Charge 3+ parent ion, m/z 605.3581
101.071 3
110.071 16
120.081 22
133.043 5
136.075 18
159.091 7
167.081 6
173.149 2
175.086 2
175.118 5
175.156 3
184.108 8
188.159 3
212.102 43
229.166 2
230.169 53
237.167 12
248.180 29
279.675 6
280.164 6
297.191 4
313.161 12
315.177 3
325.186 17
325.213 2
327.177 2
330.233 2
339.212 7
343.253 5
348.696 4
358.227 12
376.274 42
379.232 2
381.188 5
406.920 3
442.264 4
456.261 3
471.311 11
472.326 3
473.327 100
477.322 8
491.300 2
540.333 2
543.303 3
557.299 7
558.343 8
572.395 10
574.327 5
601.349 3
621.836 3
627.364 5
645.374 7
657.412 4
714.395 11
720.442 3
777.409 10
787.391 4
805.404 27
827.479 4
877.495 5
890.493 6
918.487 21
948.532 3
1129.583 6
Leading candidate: (+229.16)-QLSSC(+57.02)LPNIVPK(+229.16)
Confidence: 0.99
Runners-up: none
Elemental formula: C75[13C]8H142N18[15N]2O22S; Theoretical neutral mass: 1813.0537 Da; Precursor error: -0.7 ppm; Backbone bonds with an ion: 10 of 11; From protein: Stalled ribosome sensor GCN1 (Gcn1, E9PVA8); Order not fixed by the main ion series: P7-N8
Peak annotations: 473.33 -> y2 | 230.17 -> intact tag | 212.10 -> int(PN) | 376.27 -> y1 | 805.40 -> b5 | 918.49 -> b6 | 325.19 -> int(LPN) | 237.17 -> y2²⁺ | 358.23 -> b1 | 471.31 -> b2 | 572.40 -> y3 | 777.41 -> a5 | 184.11 -> int(PN-CO) | 558.34 -> b3 | 645.37 -> b4 | 1129.58 -> b8 | 890.49 -> a6 | 627.36 -> b4-H2O | 133.04 -> imm C(cam) | 787.39 -> b5-H2O | 101.07 -> imm Q | 540.33 -> b3-H2O | 330.23 -> a1

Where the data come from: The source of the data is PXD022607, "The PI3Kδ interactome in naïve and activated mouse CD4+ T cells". The biological source of the sample is Mus musculus. Sample conditions: material: CD4+ T cell blasts; extract: streptavidin affinity purification; mixed: p110δ-AviTag vs control pull-down, unstimulated vs TCR-stimulated. The digest was prepared with trypsin. Instrument = Q Exactive Plus; fragmentation = HCD.